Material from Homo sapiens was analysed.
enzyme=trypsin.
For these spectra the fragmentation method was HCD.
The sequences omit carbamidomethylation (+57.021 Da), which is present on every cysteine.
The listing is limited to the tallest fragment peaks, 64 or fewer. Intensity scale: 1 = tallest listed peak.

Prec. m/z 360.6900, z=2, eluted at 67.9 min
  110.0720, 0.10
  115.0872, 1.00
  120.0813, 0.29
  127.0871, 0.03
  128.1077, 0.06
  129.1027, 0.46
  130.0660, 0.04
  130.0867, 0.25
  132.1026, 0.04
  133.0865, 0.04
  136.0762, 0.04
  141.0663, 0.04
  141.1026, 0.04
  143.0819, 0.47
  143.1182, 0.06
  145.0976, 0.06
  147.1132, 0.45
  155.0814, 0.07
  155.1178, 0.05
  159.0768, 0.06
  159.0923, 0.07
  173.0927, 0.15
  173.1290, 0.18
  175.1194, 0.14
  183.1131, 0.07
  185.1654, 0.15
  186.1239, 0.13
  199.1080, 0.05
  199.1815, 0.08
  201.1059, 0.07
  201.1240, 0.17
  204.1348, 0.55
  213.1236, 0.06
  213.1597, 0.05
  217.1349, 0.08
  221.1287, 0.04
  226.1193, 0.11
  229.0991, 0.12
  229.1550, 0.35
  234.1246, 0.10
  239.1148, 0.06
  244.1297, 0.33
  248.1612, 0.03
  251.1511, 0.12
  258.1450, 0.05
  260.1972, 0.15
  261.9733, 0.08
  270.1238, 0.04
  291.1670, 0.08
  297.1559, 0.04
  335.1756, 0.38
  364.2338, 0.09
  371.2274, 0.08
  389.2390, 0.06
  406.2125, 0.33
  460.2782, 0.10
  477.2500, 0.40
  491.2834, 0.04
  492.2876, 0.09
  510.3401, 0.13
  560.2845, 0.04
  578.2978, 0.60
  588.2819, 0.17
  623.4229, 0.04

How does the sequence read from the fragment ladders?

A precursor at m/z 360.6900 with charge 2+ means a neutral mass of 719.365 Da.

y series (read from the C-terminus; start 19.018, water plus a proton):
y1 147.1132: +128.0954 = K
y2 204.1348: +57.0216 = G
y3 335.1756: +131.0408 = M
y4 406.2125: +71.0369 = A
y5 477.2500: +71.0375 = A
y6 578.2978: +101.0478 = T
Beyond the last y ion, up to the whole peptide (MH+): 142.07 = tentatively A + A

From a start of one proton (1.007), the b ions read from the N-terminal end:
b 143.0819: +142.0746 = tentatively A + A
b 244.1297: +101.0478 = T

From these steps alone: {142.0746}TAAMGK.

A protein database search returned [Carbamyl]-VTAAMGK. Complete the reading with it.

142.0746: [Carbamyl]-V, 142.074 by calculation
Whole peptide: calculated 719.364 Da, measured 719.365.

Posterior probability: 0.99
Peak assignments: {"a1": 115.09, "y6": 578.30, "y2": 204.13, "b1": 143.08, "y1-H2O": 129.10, "y1": 147.11, "y5": 477.25, "y3": 335.18, "b2": 244.13, "y4": 406.21, "y1-NH3": 130.09, "internal TA": 173.09, "y2-H2O": 186.12, "b2-H2O": 226.12, "internal TA-H2O": 155.08, "internal TA-CO": 145.10, "b3-H2O": 297.16, "y6-H2O": 560.28}